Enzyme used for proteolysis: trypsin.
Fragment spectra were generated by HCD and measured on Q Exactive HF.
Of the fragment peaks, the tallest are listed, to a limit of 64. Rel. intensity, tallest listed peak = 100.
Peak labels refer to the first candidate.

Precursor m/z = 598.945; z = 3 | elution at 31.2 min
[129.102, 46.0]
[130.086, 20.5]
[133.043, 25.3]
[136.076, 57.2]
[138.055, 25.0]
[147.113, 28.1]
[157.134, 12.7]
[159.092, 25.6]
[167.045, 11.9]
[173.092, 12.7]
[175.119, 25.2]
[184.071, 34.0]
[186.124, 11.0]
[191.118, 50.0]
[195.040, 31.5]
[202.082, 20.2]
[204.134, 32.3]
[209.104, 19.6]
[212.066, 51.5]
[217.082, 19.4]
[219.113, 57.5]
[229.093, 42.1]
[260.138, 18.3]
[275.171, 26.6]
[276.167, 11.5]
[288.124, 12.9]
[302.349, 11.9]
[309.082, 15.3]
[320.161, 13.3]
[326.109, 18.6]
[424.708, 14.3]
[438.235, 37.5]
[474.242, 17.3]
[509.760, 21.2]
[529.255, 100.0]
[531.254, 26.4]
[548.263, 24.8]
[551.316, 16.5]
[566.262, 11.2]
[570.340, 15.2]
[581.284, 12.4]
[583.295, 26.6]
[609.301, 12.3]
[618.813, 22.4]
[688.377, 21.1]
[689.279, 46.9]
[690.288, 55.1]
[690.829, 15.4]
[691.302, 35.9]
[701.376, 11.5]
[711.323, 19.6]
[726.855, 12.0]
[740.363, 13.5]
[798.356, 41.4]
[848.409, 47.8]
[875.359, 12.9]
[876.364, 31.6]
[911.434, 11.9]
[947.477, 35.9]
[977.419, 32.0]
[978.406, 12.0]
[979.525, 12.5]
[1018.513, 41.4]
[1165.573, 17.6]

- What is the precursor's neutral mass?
  The value is 1793.813 Da, the product of (m/z − 1.00728) and 3.

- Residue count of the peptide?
  It contains 16 residues.

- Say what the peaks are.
  * 147.11 = y1 +K
* 204.13 = y2 +G
* 275.17 = y3 +A
* 438.24 = y4 +Y
* 551.32 = y5 +I
* 688.38 = y6 +H
* 848.41 = y7 +C(cam)
* 424.71 = y7++
* 947.48 = y8 +V
* 474.24 = y8++
* 1018.51 = y9 +A
* 509.76 = y9++
* 1165.57 = y10 +F
* 583.30 = y10++
* 618.81 = y11++ +A
* 726.86 = y13++ +SE
* 229.09 = b2 +NN
* 129.10 = y1-H2O
* 130.09 = y1-NH3
* 186.12 = y2-H2O
* 212.07 = b2-NH3
* 326.11 = b3-NH3
* 133.04 = imm. C(cam)
* 136.08 = imm. Y

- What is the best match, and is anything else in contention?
  NNNSEAFAVC(cam)HIYAGK
Assignment confidence: 0.99

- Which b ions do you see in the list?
  b2.

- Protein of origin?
  SSU ribosomal protein S11P/S14 (QR46_3214, A0A132NRQ9), residues 16 to 31.

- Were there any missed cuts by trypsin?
  None present.

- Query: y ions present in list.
  y1, y2, y3, y4, y5, y6, y7, y8, y9, y10, y11 and y13.